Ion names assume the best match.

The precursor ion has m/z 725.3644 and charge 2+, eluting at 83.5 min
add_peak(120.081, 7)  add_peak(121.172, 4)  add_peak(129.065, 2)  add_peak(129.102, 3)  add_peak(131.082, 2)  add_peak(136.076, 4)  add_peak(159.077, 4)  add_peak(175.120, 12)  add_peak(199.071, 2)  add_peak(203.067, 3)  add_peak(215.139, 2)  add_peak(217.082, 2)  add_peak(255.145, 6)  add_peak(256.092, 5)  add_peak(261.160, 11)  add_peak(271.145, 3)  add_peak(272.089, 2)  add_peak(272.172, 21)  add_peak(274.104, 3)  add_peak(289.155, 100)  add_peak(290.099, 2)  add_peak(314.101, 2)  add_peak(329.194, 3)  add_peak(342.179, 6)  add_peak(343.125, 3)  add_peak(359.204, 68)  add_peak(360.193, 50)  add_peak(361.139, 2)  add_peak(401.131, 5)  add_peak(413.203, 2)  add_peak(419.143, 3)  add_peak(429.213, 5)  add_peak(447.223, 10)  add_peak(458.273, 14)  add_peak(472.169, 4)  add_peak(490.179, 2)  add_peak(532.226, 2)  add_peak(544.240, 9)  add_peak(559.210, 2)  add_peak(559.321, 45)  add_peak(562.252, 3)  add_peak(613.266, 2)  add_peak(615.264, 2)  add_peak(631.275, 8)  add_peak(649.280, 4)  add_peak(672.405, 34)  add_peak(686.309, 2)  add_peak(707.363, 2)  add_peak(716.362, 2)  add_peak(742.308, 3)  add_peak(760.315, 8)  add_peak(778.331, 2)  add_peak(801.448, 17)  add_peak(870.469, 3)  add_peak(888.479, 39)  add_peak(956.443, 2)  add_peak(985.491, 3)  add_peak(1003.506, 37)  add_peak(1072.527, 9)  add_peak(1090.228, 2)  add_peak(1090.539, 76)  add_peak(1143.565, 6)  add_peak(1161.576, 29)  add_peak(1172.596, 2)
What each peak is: Imm-F = 120.08, internal-AS-CO = 131.08, internal-AS = 159.08, y1+ = 175.12, internal-SE-H2O = 199.07, internal-SD = 203.07, internal-IT = 215.14, internal-SE = 217.08, y2-NH3+ = 255.15, internal-ASD-H2O = 256.09, a2+ = 261.16, b2-H2O+ = 271.15, internal-SDS-H2O = 272.09, y2+ = 272.17, internal-ASD = 274.10, b2+ = 289.16, internal-SDS = 290.10, b3-H2O+ = 342.18, y3+ = 359.20, b3+ = 360.19, internal-ASDS = 361.14, internal-SDSE = 419.14, b4-H2O+ = 429.21, b4+ = 447.22, y4+ = 458.27, b5-H2O+ = 544.24, y5+ = 559.32, b5+ = 562.25, b6-H2O+ = 631.28, b6+ = 649.28, y6+ = 672.41, precursor-H2O++ = 716.36, b7-H2O+ = 760.32, b7+ = 778.33, y7+ = 801.45, y8-H2O+ = 870.47, y8+ = 888.48, y9-H2O+ = 985.49, y9+ = 1003.51, y10-H2O+ = 1072.53, y10+ = 1090.54, y11-H2O+ = 1143.57, y11+ = 1161.58
Match: (+27.99)-FLASDSEITVSPR [0.75] or something unlisted [0.25]

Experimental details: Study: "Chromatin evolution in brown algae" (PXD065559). Conditions of this sample: organism: Undaria pinnatifida; medium: Provasoli enriched seawater; extract: acid-extracted histones, in-gel trypsin digest; method: Orbitrap Astral, data-dependent acquisition. Protease used: trypsin. The data were collected using HCD fragmentation.